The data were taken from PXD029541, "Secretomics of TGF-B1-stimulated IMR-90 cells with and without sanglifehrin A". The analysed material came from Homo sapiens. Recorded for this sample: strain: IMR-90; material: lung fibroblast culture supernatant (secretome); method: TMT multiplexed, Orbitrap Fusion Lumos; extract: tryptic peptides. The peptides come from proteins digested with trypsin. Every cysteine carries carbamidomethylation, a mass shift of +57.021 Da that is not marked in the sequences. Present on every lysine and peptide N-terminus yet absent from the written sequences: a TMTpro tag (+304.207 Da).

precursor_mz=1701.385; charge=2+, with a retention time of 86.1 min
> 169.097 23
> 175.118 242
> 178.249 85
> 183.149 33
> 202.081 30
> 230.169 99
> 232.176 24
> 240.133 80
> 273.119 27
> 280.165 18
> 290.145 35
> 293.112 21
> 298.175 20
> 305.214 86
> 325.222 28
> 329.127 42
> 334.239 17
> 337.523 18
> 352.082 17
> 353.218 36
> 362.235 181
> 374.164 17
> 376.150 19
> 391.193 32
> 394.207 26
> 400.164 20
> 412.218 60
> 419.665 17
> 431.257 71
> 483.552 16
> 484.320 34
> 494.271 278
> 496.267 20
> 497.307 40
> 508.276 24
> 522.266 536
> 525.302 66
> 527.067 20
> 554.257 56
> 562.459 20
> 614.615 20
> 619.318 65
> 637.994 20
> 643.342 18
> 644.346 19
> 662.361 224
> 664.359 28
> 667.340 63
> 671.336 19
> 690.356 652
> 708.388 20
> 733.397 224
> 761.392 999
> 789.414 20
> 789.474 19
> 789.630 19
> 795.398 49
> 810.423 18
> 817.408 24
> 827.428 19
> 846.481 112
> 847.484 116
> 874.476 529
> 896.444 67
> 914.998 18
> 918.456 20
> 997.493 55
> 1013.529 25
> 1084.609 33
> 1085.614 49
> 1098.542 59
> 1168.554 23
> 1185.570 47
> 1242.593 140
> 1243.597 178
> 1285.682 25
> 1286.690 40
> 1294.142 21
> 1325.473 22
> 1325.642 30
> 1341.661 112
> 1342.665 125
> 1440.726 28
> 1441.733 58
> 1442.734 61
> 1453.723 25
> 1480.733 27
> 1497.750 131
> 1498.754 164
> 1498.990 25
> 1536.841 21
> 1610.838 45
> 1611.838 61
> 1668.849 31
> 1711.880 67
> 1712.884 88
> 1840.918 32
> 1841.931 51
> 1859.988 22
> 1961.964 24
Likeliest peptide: GCPAALPLSNLYETLGVVGSTTTQLYTDR (99%)
Molecular formula: C143[13C]7H242N36[15N]2O49S | Share of listed intensity explained: 83% | Source protein: Transforming growth factor-beta-induced protein ig-h3 (TGFBI, Q15582) | Protein's organism: Homo sapiens | Order taken from the database: P7-L8, S9-N10, L11-Y12
Fragment assignments:
175.118	y(1)+
290.145	y(2)+
391.193	y(3)+
554.257	y(4)+
667.340	y(5)+
795.398	y(6)+
896.444	y(7)+
997.493	y(8)+
1098.542	y(9)+
1185.570	y(10)+
1242.593	y(11)+
1341.661	y(12)+
1440.726	y(13)+
1497.750	y(14)+
1610.838	y(15)+
1711.880	y(16)+
1840.918	y(17)+
362.235	b(1)+
522.266	b(2)+
619.318	b(3)+
690.356	b(4)+
761.392	b(5)+
874.476	b(6)+
1084.609	b(8)+
1285.682	b(10)+
273.119	y(2)-NH3+
374.164	y(3)-NH3+
1168.554	y(10)-NH3+
1480.733	y(14)-NH3+
334.239	a(1)+
494.271	a(2)+
662.361	a(4)+
733.397	a(5)+
846.481	a(6)+
169.097	PA internal
202.081	SN internal
240.133	PAA internal
280.165	PLS-H2O internal
293.112	YE internal
298.175	PLS internal
329.127	CPA internal
353.218	PAAL internal
400.164	CPAA internal
412.218	PLSN internal
525.302	PLSNL internal
305.214	intact tag
847.484	a(6)+ isotope
1243.597	y(11)+ isotope
1286.690	b(10)+ isotope
1342.665	y(12)+ isotope
1498.754	y(14)+ isotope
1611.838	y(15)+ isotope
1712.884	y(16)+ isotope
1841.931	y(17)+ isotope